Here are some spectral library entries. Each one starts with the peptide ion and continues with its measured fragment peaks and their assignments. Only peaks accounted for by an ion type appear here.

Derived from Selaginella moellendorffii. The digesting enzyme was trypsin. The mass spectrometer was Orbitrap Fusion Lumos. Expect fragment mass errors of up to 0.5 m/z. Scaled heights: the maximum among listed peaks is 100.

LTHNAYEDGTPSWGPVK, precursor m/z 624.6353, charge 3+
[385.81, 37] "y7++"
[543.16, 46] "b10-H2O++"
[552.02, 80] "b10++"
[586.58, 9] "y5"
[673.60, 11] "y6"
[700.45, 6] "b6"
[737.01, 10] "b13++"
[770.60, 100] "y7"
[771.58, 38] "y7 iso1"
[863.69, 11] "b16++"
[1102.74, 25] "b10"
[1103.79, 12] "b10 iso1"
Chance of being right: 0.99

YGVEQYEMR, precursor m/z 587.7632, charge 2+
[221.12, 10] "b2"
[306.25, 15] "y2"
[320.26, 11] "b3"
[435.28, 16] "y3"
[449.38, 16] "b4"
[477.92, 14] "y7++"
[559.39, 7] "b5-H2O"
[577.60, 36] "b5"
[578.66, 55] "precursor-H2O++"
[598.46, 39] "y4"
[599.41, 12] "y4 iso1"
[726.51, 57] "y5"
[727.52, 20] "y5 iso1"
[740.55, 10] "b6"
[741.50, 6] "b6 iso1"
[855.57, 100] "y6"
[856.58, 30] "y6 iso1"
[869.66, 12] "b7"
[954.68, 13] "y7"
[955.74, 7] "y7 iso1"
[1000.67, 6] "b8"
[1011.68, 21] "y8"
[1012.69, 8] "y8 iso1"
Chance of being right: 0.99

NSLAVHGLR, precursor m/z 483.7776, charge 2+
[315.28, 7] "b3"
[345.31, 7] "y3"
[386.36, 7] "b4"
[427.05, 9] "y8++"
[475.07, 100] "precursor-H2O++"
[581.52, 15] "y5"
[622.54, 6] "b6"
[652.57, 22] "y6"
[653.54, 7] "y6 iso1"
[765.69, 7] "y7"
[766.64, 3] "y7 iso1"
Chance of being right: 0.95

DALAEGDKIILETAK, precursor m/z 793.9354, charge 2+
[644.71, 38] "y12++"
[674.49, 24] "y6"
[736.77, 55] "y14++"
[785.30, 100] "precursor-H2O++"
[913.66, 15] "b9"
[1087.90, 48] "y10"
[1088.87, 26] "y10 iso1"
Chance of being right: 0.99

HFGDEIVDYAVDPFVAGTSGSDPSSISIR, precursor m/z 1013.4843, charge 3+
[375.41, 18] "y3"
[759.67, 100] "y7"
[760.64, 34] "y7 iso1"
[803.69, 27] "b14++"
[830.84, 23] "y17-H2O++"
[839.86, 43] "y17++"
[853.33, 45] "b15++"
[874.74, 41] "y8"
[875.74, 23] "y8 iso1"
[888.57, 40] "b16++"
[913.70, 21] "b8"
[958.87, 16] "b18-H2O++"
[961.84, 37] "y9"
[967.88, 42] "b18++"
[1076.73, 24] "b9"
[1077.74, 18] "b9 iso1"
[1083.14, 21] "b21++"
[1105.78, 37] "y11"
[1106.80, 20] "y11 iso1"
[1140.94, 55] "b22++"
[1147.81, 20] "b10"
[1206.84, 17] "y12"
[1245.86, 20] "y13-H2O"
[1246.88, 62] "b11"
[1247.93, 35] "b11 iso1"
[1263.94, 35] "y13"
[1264.89, 20] "y13 iso1"
[1361.94, 61] "b12"
[1362.90, 39] "b12 iso1"
[1705.14, 16] "b15"
Chance of being right: 0.99